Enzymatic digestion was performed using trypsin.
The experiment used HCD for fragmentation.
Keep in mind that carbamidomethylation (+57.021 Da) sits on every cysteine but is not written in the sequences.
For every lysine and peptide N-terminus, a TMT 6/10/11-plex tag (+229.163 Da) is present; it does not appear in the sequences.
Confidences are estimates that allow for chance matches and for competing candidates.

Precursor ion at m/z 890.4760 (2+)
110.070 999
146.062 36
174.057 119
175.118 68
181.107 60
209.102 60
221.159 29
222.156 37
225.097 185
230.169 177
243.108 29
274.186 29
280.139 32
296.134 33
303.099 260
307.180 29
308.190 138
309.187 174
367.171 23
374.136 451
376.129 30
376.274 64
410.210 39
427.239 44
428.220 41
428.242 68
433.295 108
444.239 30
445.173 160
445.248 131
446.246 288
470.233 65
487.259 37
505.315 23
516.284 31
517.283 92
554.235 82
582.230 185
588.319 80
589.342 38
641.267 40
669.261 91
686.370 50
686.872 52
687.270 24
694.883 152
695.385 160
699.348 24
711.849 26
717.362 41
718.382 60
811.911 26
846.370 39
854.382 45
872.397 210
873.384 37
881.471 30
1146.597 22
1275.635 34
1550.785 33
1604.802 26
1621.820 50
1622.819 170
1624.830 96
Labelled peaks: [(376.274, "y1 +K"), (505.315, "y2 +E"), (589.342, "y6++"), (718.382, "y8++ +EE"), (1146.597, "b6"), (1275.635, "b7 +E"), (446.246, "a2"), (881.471, "precursor-H2O++"), (230.169, "intact tag")]
Interpretation: DEEGKEEEK, probable
Mods: only the fixed ones; Mass error: -7.4 ppm; Intensity explained: 12%; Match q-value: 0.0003; Residues whose order the peaks leave open: G4-E6